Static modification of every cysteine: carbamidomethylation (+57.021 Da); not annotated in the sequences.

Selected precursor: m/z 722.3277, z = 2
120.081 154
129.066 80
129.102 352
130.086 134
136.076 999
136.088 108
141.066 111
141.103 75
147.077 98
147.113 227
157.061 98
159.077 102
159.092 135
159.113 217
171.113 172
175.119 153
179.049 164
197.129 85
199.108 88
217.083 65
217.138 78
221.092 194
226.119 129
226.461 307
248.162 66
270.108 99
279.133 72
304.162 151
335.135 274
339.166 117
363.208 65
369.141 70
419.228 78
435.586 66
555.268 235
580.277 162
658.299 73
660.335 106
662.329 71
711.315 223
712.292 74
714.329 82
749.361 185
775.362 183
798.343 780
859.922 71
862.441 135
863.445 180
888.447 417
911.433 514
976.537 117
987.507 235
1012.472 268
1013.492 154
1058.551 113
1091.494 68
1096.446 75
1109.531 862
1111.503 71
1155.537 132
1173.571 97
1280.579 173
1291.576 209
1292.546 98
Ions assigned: 175.119 -> y1 +R; 304.162 -> y2 +E; 580.277 -> y4 +FE; 711.315 -> y5 +M; 798.343 -> y6 +S; 911.433 -> y7 +I; 1012.472 -> y8 +T; 1109.531 -> y9 +P; 555.268 -> y9^2+; 221.092 -> b2 +YG; 335.135 -> b3 +N; 171.113 -> internal PT-CO; 199.108 -> internal PT; 120.081 -> F immonium; 136.076 -> Y immonium
Possible identities: {"YGNPTISMFEER": "90%"}
Formula: C63H94N16O21S
Calculated monoisotopic mass: 1442.6500 Da
Precursor mass error: -6.3 ppm
Explained intensity: 45%
Backbone bonds with an ion: 9 of 11
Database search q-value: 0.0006
Observed mass: 1442.641 Da
Order not shown by the fragments: Y1-G2, F9-E10
Further peaks fit a co-eluting peptide: EAADAVLDEINER, charge 2, m/z 722.85; its peaks: 660.335 -> y5; 775.362 -> y6; 888.447 -> y7; 987.507 -> y8; 1058.551 -> y9; 1173.571 -> y10

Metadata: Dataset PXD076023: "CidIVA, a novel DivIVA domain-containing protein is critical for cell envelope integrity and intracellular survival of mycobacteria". Conditions of this sample: organism: Mycobacterium smegmatis; material: cell lysate immunoprecipitate; treatment: anti-FLAG pull-down; time: 12 h growth. Digestion was done with trypsin. MS2 spectra: HCD, acquired on orbitrap.